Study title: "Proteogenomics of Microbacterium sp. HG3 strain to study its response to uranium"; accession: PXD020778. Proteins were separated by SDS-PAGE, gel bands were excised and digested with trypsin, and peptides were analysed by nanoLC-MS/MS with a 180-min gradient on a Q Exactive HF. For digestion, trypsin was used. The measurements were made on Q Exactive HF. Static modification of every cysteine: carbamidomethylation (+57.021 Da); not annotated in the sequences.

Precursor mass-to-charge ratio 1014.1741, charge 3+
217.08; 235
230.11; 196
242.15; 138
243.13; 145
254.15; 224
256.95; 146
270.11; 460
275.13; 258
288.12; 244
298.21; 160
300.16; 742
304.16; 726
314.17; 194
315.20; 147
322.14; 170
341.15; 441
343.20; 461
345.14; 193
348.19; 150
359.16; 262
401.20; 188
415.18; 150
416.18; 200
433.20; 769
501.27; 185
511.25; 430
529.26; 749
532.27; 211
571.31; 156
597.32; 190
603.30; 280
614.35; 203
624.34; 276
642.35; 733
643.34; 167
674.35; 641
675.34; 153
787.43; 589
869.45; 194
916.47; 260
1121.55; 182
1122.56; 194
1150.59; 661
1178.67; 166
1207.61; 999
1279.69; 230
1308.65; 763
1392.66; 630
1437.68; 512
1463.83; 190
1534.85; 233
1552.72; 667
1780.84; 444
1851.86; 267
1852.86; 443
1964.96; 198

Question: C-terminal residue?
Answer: Arginine (R)

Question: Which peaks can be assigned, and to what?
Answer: 304.16 (y2), 433.20 (y3), 532.27 (y4), 603.30 (y5), 674.35 (y6), 787.43 (y7), 916.47 (y8), 1150.59 (y10), 1207.61 (y11), 1308.65 (y12), 1437.68 (y13), 1552.72 (y14), 1780.84 (y16), 1851.86 (y17), 1964.96 (y18), 300.16 (b3), 401.20 (b4), 529.26 (b6), 642.35 (b7), 416.18 (y3-17), 511.25 (b6-18), 624.34 (b7-18), 501.27 (a6), 614.35 (a7), 217.08 (int. DT), 230.11 (int. TAG), 242.15 (int. AGL), 243.13 (int. EL), 270.11 (int. ADT-18), 288.12 (int. ADT), 314.17 (int. ELA), 322.14 (int. SAY), 343.20 (int. TAGL), 345.14 (int. DTAG), 348.19 (int. AYL), 359.16 (int. ADTA), 415.18 (int. ADLD), 1852.86 (y17 isotope)

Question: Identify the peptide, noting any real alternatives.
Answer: {"IADTAGLLSAYLADLDETGPHELAAVEER": "99%"}
Probably mixed in: AILAEYAHPLVTLAATMDEGADKAAELANA, charge 3, m/z 1014.18; its peaks: 275.13 (y3), 298.21 (b3), 869.45 (b8), 1463.83 (b14), 1534.85 (b15)